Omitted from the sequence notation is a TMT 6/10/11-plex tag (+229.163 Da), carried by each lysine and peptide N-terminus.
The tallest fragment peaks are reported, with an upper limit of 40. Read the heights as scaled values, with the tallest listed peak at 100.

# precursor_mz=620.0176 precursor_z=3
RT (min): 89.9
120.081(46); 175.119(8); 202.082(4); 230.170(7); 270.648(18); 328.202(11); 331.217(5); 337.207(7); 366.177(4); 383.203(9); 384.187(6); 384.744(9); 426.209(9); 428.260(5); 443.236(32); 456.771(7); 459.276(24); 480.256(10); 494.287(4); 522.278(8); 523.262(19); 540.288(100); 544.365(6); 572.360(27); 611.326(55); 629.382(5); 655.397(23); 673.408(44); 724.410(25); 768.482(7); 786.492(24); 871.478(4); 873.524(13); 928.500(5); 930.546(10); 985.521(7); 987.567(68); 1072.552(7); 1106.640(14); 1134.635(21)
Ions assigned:
m/z 540.288: y5+
m/z 987.567: b8+
m/z 611.326: y6+
m/z 120.081: imm. F
m/z 673.408: b4+
m/z 443.236: y4+
m/z 572.360: b3+
m/z 724.410: y7+
m/z 459.276: b2+
m/z 786.492: b5+
m/z 655.397: b4-H2O+
m/z 1134.635: b9+
m/z 523.262: y5-NH3+
m/z 270.648: y5++
m/z 1106.640: a9+
m/z 873.524: b6+
m/z 930.546: b7+
m/z 426.209: y4-NH3+
m/z 175.119: y1+
m/z 230.170: intact tag
m/z 1072.552: y11+
m/z 768.482: b5-H2O+
m/z 985.521: y10+
m/z 544.365: a3+
m/z 331.217: b1+
m/z 928.500: y9+
m/z 871.478: y8+
m/z 366.177: int. PPGN
m/z 202.082: int. SGG
Matches:
#1 TQLTLSGGFLAPPGNR, 0.99
Mass error: -0.1 ppm
Share of listed intensity explained: 88%
Bonds covered: 13 of 15
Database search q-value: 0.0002
Source protein: 3',5'-cyclic-AMP phosphodiesterase (dnc, P12252)
Location: 328-343
Observed mass: 1857.031 Da

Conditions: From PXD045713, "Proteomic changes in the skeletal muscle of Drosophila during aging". The sample was sourced from Drosophila melanogaster. Recorded for this sample: run type: fraction series; strain: w1118; material: thorax (skeletal muscle), male; mixed conditions: age 1 week and 8 weeks; fraction: 8. enzyme=trypsin. The mass spectrometer used was Orbitrap Fusion, with HCD as the fragmentation method.